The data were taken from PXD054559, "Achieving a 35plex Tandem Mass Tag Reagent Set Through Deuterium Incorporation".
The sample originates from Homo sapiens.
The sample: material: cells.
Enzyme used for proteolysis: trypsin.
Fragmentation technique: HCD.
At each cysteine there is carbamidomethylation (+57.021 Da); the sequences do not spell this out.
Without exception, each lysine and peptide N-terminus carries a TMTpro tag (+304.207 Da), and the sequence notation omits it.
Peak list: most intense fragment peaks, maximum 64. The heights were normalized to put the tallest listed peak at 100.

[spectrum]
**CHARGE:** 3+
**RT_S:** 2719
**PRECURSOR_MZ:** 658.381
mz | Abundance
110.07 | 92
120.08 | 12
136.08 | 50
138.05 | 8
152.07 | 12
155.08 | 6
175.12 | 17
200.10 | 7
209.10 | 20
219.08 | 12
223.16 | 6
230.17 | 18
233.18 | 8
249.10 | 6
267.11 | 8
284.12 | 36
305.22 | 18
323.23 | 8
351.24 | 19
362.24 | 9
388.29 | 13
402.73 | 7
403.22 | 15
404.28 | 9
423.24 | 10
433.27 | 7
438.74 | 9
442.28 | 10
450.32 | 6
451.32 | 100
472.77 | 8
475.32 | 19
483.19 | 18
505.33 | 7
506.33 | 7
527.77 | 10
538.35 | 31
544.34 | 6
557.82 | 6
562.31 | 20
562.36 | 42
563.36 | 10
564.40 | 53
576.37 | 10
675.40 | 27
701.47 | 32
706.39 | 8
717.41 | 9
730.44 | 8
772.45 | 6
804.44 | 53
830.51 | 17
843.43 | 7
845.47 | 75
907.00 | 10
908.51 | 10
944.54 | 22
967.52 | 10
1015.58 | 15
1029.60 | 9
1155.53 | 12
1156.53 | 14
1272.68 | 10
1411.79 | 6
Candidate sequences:
#1 GLSPADVAQEHLK	99%
Mods: only the fixed ones
Calculated mass: 1972.1239 Da
Matched intensity: 49%
Bonds covered: 11 of 12
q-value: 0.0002
Precursor neutral mass: 1972.121 Da
Annotated peaks: 110.07 = imm. H, 200.10 = int AQ, 249.10 = int EH-H2O, 267.11 = int EH, 284.12 = int PAD, 305.22 = whole tag, 351.24 = y3^2, 362.24 = b1, 451.32 = y1, 475.32 = b2, 544.34 = b3-H2O, 564.40 = y2, 701.47 = y3, 730.44 = b5, 830.51 = y4, 845.47 = b6, 944.54 = b7, 1015.58 = b8, 1029.60 = y6, 1272.68 = b10, 1411.79 = y10